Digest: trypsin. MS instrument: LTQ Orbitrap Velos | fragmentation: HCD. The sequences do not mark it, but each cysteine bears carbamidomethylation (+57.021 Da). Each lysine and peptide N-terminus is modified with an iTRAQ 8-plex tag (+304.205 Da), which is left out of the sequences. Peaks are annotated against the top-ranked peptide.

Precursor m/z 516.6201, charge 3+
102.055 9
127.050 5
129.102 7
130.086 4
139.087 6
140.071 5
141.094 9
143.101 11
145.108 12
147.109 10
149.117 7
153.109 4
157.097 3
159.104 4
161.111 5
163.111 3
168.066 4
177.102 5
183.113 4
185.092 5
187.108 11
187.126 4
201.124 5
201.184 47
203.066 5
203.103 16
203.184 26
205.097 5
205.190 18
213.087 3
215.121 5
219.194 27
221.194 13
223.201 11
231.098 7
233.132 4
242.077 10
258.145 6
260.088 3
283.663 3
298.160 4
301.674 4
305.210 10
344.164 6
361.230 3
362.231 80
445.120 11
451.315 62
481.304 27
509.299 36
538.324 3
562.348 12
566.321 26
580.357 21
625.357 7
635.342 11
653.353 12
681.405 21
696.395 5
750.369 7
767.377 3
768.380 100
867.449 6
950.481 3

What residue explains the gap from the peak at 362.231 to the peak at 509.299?
A gap of 147.068 fits phenylalanine (F), residue mass 147.068.

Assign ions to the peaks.
451.32: y1 +K, 580.36: y2 +E, 681.41: y3 +T, 362.23: b1 +G, 509.30: b2 +F, 566.32: b3 +G, 653.35: b4 +S, 768.38: b5 +D, 867.45: b6 +V, 562.35: y2-H2O, 635.34: b4-H2O, 750.37: b5-H2O, 950.48: b7-H2O, 481.30: a2, 538.32: a3, 625.36: a4, 177.10: FG-CO internal, 183.11: VT-H2O internal, 201.12: VT internal, 203.07: SD internal, 203.10: TE-CO internal, 205.10: FG internal, 213.09: TE-H2O internal, 231.10: TE internal, 242.08: GSD-H2O internal, 260.09: GSD internal, 102.06: imm(E), 305.21: whole tag

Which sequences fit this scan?
GFGSDVTEK
Confidence: 99%

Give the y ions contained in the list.
y1, y2 and y3.

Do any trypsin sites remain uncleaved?
Missed sites: 0.

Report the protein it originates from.
ethanolamine kinase (Etnk1, A6IMX1, Rattus norvegicus), residues 293 to 301.

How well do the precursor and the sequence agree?
From the calculated m/z, 516.6224, an error of -4.4 ppm follows.